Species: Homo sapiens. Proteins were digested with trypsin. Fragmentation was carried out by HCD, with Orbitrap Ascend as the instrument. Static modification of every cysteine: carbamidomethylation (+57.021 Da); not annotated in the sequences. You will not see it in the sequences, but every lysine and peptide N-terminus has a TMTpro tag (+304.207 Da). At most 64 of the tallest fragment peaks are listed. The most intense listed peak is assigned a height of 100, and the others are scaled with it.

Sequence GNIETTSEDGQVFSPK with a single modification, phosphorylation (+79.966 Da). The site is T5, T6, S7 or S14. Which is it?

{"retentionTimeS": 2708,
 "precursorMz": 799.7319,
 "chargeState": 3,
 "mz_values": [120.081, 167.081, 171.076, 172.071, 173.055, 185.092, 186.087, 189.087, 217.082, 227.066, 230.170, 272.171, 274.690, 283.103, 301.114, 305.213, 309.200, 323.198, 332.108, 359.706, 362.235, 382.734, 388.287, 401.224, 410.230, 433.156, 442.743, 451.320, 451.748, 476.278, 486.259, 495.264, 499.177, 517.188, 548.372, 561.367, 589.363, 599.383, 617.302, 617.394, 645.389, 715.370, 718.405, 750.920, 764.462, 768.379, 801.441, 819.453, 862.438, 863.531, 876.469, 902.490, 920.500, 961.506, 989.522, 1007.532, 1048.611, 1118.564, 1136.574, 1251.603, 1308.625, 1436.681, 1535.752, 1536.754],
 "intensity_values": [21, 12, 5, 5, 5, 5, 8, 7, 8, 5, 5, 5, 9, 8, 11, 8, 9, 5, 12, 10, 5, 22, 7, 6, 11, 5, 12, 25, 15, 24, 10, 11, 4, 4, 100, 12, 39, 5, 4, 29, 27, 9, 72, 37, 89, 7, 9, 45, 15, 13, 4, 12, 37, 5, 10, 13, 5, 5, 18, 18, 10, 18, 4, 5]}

It is S14, and not S7, that fits b8+ at 1136.574, b9+ at 1251.603 and b11+ at 1436.681. The site that agrees with b6+ at 920.500, b9+ at 1251.603 and b11+ at 1436.681 is S14 and not T6. Compatible with b5+ at 819.453, b6+ at 920.500 and b9+ at 1251.603: S14. Not compatible: T5. The residue carrying it is S14: GNIETTSEDGQVFS(ph)PK.

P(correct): 99%
Interpreted peaks: [(120.081, "F immonium"), (171.076, "TS-H2O internal"), (173.055, "DG internal"), (186.087, "GQ internal"), (189.087, "TS internal"), (217.082, "SE internal"), (274.690, "y2++"), (301.114, "DGQ internal"), (305.213, "intact tag"), (309.200, "y3-H3PO4++"), (332.108, "SED internal"), (362.235, "b1+"), (382.734, "y4-H3PO4++"), (433.156, "TSED internal"), (451.320, "y1+"), (476.278, "b2+"), (548.372, "y2+"), (561.367, "a3+"), (589.363, "b3+"), (617.394, "y3-H3PO4+"), (715.370, "y3+"), (718.405, "b4+"), (764.462, "y4-H3PO4+"), (801.441, "b5-H2O+"), (819.453, "b5+"), (862.438, "y4+"), (863.531, "y5-H3PO4+"), (902.490, "b6-H2O+"), (920.500, "b6+"), (961.506, "y5+"), (989.522, "b7-H2O+"), (1007.532, "b7+"), (1048.611, "y7-H3PO4+"), (1118.564, "b8-H2O+"), (1136.574, "b8+"), (1251.603, "b9+"), (1308.625, "b10+"), (1436.681, "b11+"), (1535.752, "b12+"), (1536.754, "b12+ isotope")]